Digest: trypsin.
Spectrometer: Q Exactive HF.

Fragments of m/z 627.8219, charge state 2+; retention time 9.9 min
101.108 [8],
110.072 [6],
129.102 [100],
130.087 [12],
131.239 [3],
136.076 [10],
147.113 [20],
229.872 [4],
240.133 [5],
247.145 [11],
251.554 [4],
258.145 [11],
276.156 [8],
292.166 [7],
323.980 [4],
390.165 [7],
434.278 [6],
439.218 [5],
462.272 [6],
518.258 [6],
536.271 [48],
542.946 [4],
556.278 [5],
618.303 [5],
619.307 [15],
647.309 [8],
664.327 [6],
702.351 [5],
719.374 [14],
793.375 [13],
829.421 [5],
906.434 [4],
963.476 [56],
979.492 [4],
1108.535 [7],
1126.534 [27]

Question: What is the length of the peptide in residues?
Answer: Number of residues: 10.

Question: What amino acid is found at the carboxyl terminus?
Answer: Lysine, written K.

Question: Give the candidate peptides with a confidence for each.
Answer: KYGIEQPYEK, 99%

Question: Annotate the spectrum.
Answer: [(129.10, "y1-18"), (963.48, "y8"), (536.27, "y4"), (1126.53, "y9"), (147.11, "y1"), (619.31, "precursor-17^2+"), (719.37, "b6"), (793.38, "y6"), (130.09, "y1-17"), (258.15, "y2-18"), (136.08, "immonium Y"), (647.31, "y5-17"), (276.16, "y2"), (101.11, "a1"), (1108.54, "b9"), (292.17, "b2"), (390.17, "int(PYE)"), (664.33, "y5"), (462.27, "b4"), (518.26, "y4-18"), (434.28, "a4"), (439.22, "y3"), (702.35, "b6-17"), (979.49, "b8")]

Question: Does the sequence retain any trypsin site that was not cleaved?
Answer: The enzyme failed to cut after K1, giving a count of 1.